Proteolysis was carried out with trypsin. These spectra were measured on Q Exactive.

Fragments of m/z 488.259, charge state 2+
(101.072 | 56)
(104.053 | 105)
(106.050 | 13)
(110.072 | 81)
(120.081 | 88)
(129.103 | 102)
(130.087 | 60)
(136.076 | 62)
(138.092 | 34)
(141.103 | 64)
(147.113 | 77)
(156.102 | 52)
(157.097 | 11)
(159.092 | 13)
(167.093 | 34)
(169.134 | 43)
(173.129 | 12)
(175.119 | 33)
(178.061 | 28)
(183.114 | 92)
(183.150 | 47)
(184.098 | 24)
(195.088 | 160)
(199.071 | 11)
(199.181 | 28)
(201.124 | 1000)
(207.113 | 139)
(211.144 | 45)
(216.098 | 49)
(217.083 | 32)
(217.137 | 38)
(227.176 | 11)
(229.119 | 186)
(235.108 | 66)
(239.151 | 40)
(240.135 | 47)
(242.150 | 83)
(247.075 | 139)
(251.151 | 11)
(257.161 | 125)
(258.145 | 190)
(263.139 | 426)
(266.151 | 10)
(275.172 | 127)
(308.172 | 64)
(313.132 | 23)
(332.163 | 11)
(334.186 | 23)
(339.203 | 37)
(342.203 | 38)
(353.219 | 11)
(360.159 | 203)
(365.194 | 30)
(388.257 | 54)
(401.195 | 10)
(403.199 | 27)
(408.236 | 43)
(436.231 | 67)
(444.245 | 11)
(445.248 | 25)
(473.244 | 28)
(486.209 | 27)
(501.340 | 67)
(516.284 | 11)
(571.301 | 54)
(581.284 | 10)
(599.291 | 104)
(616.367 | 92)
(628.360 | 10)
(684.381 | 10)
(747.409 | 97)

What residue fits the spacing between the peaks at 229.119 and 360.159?
The distance between the peaks is 131.040, which fits the residue mass of methionine (M), 131.040.

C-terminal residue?
Lysine, i.e. K.

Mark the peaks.
| m/z | ion |
|---|---|
| 147.11 | y1 |
| 275.17 | y2 |
| 388.26 | y3 |
| 501.34 | y4 |
| 616.37 | y5 |
| 747.41 | y6 |
| 229.12 | b2 |
| 360.16 | b3 |
| 129.10 | y1-H2O |
| 130.09 | y1-NH3 |
| 257.16 | y2-H2O |
| 258.15 | y2-NH3 |
| 201.12 | a2 |
| 332.16 | a3 |
| 199.18 | internal LI-CO |
| 227.18 | internal LI |
| 242.15 | internal IQ |
| 247.08 | internal MD |
| 342.20 | internal DLI |
| 473.24 | internal LMDL |
| 101.07 | imm. Q |
| 104.05 | imm. M |

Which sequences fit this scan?
1. DLMDLIQK	probable